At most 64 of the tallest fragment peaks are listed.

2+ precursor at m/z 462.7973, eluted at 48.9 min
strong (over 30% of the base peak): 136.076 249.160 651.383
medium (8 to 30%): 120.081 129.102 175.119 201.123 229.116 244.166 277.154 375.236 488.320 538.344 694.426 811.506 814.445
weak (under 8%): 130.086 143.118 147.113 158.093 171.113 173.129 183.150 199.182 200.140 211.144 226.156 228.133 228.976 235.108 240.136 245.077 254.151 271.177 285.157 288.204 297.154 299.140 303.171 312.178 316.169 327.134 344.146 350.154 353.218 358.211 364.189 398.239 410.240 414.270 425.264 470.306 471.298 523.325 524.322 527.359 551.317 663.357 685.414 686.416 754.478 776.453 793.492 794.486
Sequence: IGNLLGLPK [probable, 90%]
Elemental formula: C43H77N11O11; Calculated monoisotopic mass: 923.5804 Da; Precursor error: -0.4 ppm; Explained intensity: 17%; Backbone bonds with an ion: 7 of 8; Residues whose order the peaks leave open: G6-L7
Assigned peaks:
| m/z | ion |
|---|---|
| 129.10 | y1-H2O |
| 130.09 | y1-NH3 |
| 143.12 | a2 |
| 147.11 | y1 |
| 171.11 | b2 |
| 226.16 | y2-H2O |
| 244.17 | y2 |
| 285.16 | b3 |
| 398.24 | b4 |
| 414.27 | y4 |
| 527.36 | y5 |
| 551.32 | b6-NH3 |
| 754.48 | y7 |
| 794.49 | y8-NH3 |
| 811.51 | y8 |

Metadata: Sample conditions: organism: Metallosphaera javensis; material: whole cells; treatment: none (host monoculture). Enzyme: trypsin. Recorded with HCD fragmentation (instrument: Orbitrap Exploris 480).